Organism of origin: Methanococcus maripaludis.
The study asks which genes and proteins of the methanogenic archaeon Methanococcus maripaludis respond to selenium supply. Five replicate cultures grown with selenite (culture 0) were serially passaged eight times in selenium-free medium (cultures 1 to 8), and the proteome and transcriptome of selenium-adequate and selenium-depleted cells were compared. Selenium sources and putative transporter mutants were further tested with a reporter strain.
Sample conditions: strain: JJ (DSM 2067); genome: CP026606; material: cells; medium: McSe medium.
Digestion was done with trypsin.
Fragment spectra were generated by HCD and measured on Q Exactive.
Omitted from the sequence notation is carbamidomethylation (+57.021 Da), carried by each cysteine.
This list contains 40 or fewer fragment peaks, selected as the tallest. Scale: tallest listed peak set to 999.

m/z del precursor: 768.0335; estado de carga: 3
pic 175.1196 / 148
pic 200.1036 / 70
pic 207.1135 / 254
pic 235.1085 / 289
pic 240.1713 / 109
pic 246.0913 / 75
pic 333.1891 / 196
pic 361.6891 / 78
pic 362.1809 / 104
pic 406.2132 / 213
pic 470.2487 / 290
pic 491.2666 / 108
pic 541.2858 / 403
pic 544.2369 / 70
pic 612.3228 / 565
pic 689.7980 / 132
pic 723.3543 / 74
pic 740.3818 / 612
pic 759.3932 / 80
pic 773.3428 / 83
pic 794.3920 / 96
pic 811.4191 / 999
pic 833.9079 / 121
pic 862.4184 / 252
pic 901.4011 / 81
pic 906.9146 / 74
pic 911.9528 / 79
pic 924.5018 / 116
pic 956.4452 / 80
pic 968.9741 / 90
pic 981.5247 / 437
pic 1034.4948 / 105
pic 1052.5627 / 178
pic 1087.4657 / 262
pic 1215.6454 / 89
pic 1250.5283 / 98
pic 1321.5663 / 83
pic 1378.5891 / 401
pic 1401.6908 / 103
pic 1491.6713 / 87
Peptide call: YAMNVGHQGEYAGIAQAAHSAR
Chance of being right: 99%
PTMs: none
Monoisotopic mass: 2301.0709 Da
Error: +3.4 ppm
Matched intensity: 94%
Bonds covered: 18 of 21
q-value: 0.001
Termini: one end was not made by the enzyme
Residues whose order the peaks leave open: Y1-A2, G9-E10, S20-A21
Fragment matches:
ion	m/z
y1	175.1196
int. AQ	200.1036
a2	207.1135
b2	235.1085
int. MN	246.0913
y3	333.1891
y7-H2O++	361.6891
y7-NH3++	362.1809
y8++	406.2132
y4	470.2487
y10++	491.2666
y5	541.2858
b10++	544.2369
y6	612.3228
b13++	689.7980
y7-NH3	723.3543
y7	740.3818
b7	773.3428
y8-NH3	794.3920
y8	811.4191
y16++	833.9079
y17++	862.4184
b8	901.4011
y18++	911.9528
y9	924.5018
y19++	968.9741
y10	981.5247
y20++	1034.4948
y11	1052.5627
b10	1087.4657
b11	1250.5283
b12	1321.5663
b13	1378.5891
y14	1401.6908
b14	1491.6713